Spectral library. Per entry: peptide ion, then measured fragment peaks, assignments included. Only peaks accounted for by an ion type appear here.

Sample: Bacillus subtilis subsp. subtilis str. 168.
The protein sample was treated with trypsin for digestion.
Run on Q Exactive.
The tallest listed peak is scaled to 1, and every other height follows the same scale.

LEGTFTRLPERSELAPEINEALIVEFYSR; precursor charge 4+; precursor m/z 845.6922
2467.28;0.29 <b22>|2354.20;0.35 <b21>|2283.15;0.17 <b20>|2040.07;0.38 <b18>
1926.99;0.61 <b17>|1700.90;0.28 <b15>|1234.13;0.11 <b22 2+>|1097.60;0.08 <y9>
1077.55;0.09 <b19 2+>|1026.57;0.22 <y8>|913.48;0.73 <y7>|800.39;1.00 <y6>
701.32;0.49 <y5>|572.28;0.35 <y4>|454.23;0.08 <internal-PEIN>|425.22;0.13 <y3>
408.19;0.02 <y3-NH3>|357.18;0.04 <internal-EIN>|342.20;0.04 <internal-IVE>|340.19;0.03 <internal-LPE>
315.13;0.05 <internal-NEA>|262.15;0.14 <y2>|244.09;0.24 <internal-NE>|243.13;0.08 <b2>
229.12;0.05 <internal-VE>|228.13;0.05 <internal-IN>|227.18;0.04 <internal-LI>|227.10;0.06 <internal-PE>
226.08;0.10 <internal-NE-H2O>|216.10;0.05 <internal-NE-CO>|215.14;0.14 <a2>|213.16;0.15 <internal-IV>
201.12;0.04 <internal-VE-CO>|201.09;0.02 <internal-EA>|199.18;0.02 <internal-LI-CO>|185.17;0.27 <internal-IV-CO>
185.13;0.04 <internal-LA>|175.12;0.10 <y1>|120.08;0.07 <imm(F)>|102.06;0.16 <imm(E)>
Match probability: 99%

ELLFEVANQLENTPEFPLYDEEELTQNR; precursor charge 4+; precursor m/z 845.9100
1879.88;0.33 <y15>|1653.78;0.18 <y13>|1506.71;0.71 <y12>|1488.70;0.08 <y12-H2O>
1409.66;0.10 <y11>|1296.57;0.35 <y10>|1133.51;0.40 <y9>|1044.54;0.16 <b9>
1027.51;0.08 <b9-NH3>|1018.49;0.24 <y8>|916.48;0.07 <b8>|889.44;0.35 <y7>
760.40;0.47 <y6>|731.40;0.15 <b6>|713.39;0.07 <b6-H2O>|631.35;0.40 <y5>
618.28;0.09 <internal-PLYDE>|614.32;0.15 <b5-H2O>|518.27;1.00 <y4>|503.29;0.09 <b4>
501.24;0.07 <y4-NH3>|489.23;0.26 <internal-PLYD>|417.22;0.42 <y3>|390.20;0.12 <internal-LFE>
376.19;0.06 <internal-FEV>|356.22;0.25 <b3>|338.21;0.21 <b3-H2O>|314.14;0.08 <internal-ANQ>
289.16;0.32 <y2>|279.10;0.13 <internal-YD>|277.12;0.28 <internal-FE>|272.14;0.08 <y2-NH3>
261.16;0.09 <internal-LF>|259.09;0.15 <internal-EE>|245.08;0.15 <internal-DE>|243.13;0.62 <b2>
243.11;0.07 <internal-NQ>|241.08;0.08 <internal-EE-H2O>|233.17;0.08 <internal-LF-CO>|227.10;0.60 <internal-PE>
225.12;0.12 <b2-H2O>|216.10;0.08 <internal-NT>|215.14;0.56 <a2>|211.14;0.21 <internal-PL>
199.11;0.13 <internal-TP>|186.09;0.07 <internal-AN>|183.15;0.24 <internal-PL-CO>|175.12;0.18 <y1>
136.08;0.55 <imm(Y)>|120.08;0.62 <imm(F)>|102.06;0.23 <a1>
Match probability: 99%